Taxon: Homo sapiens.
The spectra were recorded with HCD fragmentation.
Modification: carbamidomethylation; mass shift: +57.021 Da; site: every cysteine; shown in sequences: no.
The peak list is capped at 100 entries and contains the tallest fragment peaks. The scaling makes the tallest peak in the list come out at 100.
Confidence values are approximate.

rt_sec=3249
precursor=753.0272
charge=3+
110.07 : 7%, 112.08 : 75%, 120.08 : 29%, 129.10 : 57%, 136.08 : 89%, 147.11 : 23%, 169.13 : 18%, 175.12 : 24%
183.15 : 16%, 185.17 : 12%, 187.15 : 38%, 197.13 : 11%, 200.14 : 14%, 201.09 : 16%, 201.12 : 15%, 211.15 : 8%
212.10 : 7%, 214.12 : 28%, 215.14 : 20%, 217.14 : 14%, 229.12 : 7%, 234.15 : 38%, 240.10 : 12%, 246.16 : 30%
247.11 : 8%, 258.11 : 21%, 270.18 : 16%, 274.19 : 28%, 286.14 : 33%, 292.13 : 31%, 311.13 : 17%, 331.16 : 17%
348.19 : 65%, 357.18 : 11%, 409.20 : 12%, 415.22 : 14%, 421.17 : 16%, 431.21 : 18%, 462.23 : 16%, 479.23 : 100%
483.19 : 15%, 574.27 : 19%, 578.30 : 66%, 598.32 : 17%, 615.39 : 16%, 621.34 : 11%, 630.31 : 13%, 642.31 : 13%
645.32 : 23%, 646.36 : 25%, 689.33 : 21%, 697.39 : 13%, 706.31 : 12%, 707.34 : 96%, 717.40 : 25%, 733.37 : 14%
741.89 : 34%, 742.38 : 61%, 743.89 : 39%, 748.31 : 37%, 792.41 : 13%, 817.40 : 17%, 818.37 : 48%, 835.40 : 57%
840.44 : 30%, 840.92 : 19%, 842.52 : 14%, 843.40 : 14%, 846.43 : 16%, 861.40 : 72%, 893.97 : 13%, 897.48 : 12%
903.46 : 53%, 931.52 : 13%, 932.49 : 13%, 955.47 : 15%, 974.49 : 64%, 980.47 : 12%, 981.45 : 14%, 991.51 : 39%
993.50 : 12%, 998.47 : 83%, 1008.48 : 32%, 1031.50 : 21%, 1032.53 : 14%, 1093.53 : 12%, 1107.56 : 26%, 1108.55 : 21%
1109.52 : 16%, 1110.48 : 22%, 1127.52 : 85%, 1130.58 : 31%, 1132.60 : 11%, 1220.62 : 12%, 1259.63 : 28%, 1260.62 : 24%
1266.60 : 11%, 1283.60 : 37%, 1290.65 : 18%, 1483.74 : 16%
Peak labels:
129.10 → y1-H2O
136.08 → Imm-Y
147.11 → y1
234.15 → y2
331.16 → y3-NH3
348.19 → y3
357.18 → int QEV
409.20 → y7-H2O²⁺
421.17 → int EYQ
479.23 → y4
578.30 → y5
630.31 → b10²⁺
689.33 → y6-H2O
707.34 → y6
817.40 → y7-H2O
818.37 → y7-NH3
835.40 → y7
981.45 → y8-NH3
998.47 → y8
1110.48 → y9-NH3
1127.52 → y9
1130.58 → b9
Putative IDs: {"[Acetyl]-KQDMACLLKEYQEVMNSK": 0.65, "KQDMACLLK[Acetyl]EYQEVMNSK": 0.35}
The peaks do not settle the modification site.
Neutral mass: 2256.060 Da